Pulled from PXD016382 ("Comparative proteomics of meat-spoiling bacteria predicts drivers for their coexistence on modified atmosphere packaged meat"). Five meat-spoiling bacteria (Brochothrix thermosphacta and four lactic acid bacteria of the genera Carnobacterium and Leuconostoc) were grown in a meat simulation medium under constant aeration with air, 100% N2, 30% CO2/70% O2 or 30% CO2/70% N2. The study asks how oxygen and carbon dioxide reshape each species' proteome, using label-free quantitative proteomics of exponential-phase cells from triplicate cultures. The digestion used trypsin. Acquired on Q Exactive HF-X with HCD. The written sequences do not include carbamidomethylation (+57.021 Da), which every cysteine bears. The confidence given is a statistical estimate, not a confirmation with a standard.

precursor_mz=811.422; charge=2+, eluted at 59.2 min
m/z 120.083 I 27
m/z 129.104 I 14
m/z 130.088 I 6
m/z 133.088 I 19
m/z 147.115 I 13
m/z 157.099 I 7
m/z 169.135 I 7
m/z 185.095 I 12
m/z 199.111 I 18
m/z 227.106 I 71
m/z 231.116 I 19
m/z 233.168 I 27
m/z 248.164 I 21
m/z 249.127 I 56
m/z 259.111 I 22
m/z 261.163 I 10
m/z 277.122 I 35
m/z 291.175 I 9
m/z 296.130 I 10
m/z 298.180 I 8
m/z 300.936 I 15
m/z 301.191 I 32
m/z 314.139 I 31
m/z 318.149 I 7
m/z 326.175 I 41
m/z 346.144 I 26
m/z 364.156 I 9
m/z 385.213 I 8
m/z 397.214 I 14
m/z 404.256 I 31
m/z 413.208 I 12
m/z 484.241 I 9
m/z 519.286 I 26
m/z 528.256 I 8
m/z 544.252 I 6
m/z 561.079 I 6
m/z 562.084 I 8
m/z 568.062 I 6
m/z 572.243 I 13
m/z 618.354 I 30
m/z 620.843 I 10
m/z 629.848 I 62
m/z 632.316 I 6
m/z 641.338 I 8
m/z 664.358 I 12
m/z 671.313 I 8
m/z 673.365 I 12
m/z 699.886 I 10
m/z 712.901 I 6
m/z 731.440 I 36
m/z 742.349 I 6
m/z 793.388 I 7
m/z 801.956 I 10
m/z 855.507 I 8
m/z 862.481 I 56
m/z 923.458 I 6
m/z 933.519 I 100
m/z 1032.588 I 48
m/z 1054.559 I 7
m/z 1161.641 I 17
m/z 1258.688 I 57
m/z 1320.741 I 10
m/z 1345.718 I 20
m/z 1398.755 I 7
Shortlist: {"EFSPEVAMLVDGVTK": "99%"}
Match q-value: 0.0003; Measured neutral mass: 1620.829 Da; Residues whose order the peaks leave open: E1-F2, G12-V13
Fragment ions: 120.083 immonium F, 129.104 y1-18, 130.088 y1-17, 147.115 y1, 157.099 internal GV, 185.095 internal SP, 199.111 internal PE-28, 227.106 internal PE, 248.164 y2, 249.127 a2, 259.111 b2-18, 277.122 b2, 296.130 internal SPE-18, 314.139 internal SPE, 326.175 internal PEV, 346.144 b3-18, 364.156 b3, 385.213 internal LVDG, 397.214 internal PEVA, 404.256 y4, 413.208 internal SPEV, 519.286 y5, 528.256 internal PEVAM, 572.243 b5-18, 618.354 y6, 620.843 y12-18^2, 629.848 y12^2, 641.338 internal PEVAML, 664.358 y13-18^2, 671.313 b6-18, 673.365 y13^2, 731.440 y7, 742.349 b7-18, 862.481 y8, 933.519 y9, 1032.588 y10, 1161.641 y11, 1258.688 y12, 1345.718 y13